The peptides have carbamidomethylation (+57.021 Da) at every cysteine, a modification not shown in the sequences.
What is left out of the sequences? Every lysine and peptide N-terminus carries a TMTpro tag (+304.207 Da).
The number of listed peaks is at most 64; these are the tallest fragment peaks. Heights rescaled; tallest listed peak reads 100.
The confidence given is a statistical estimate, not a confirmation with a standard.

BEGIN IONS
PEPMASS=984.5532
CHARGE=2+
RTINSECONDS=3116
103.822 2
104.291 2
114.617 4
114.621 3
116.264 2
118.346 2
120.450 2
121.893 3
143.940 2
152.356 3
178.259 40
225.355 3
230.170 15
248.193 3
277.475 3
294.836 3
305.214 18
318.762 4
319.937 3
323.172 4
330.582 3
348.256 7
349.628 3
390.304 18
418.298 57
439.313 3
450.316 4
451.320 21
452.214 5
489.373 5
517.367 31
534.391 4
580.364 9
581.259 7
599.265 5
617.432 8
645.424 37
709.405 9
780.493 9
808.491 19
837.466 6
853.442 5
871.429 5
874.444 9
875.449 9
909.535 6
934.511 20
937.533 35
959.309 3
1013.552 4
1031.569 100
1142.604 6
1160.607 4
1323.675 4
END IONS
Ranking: {"LVQYEPPQEEK": "99%"}
Theoretical neutral mass: 1967.0861 Da
Share of listed intensity explained: 73%
Bond coverage: 10 of 10
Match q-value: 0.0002
Source protein: c-Myc-binding protein (Mycbp, Q9EQS3)
Position in protein: 90-100
Species: Mus musculus
Observed mass: 1967.092 Da
Labelled peaks:
m/z 451.320: y1 +K
m/z 580.364: y2 +E
m/z 709.405: y3 +E
m/z 837.466: y4 +Q
m/z 934.511: y5 +P
m/z 1031.569: y6 +P
m/z 1160.607: y7 +E
m/z 1323.675: y8 +Y
m/z 418.298: b1 +L
m/z 517.367: b2 +V
m/z 645.424: b3 +Q
m/z 808.491: b4 +Y
m/z 937.533: b5 +E
m/z 1013.552: y6-H2O
m/z 1142.604: y7-H2O
m/z 390.304: a1
m/z 489.373: a2
m/z 617.432: a3
m/z 780.493: a4
m/z 909.535: a5
m/z 323.172: internal-PPQ
m/z 452.214: internal-EPPQ
m/z 581.259: internal-PPQEE
m/z 305.214: cleaved tag

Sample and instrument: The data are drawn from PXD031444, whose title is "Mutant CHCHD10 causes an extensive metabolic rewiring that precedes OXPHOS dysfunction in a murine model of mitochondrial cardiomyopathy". Sample organism: Mus musculus. The sample: material: heart. The enzyme used for digestion was trypsin. Acquisition: HCD on Orbitrap Fusion Lumos.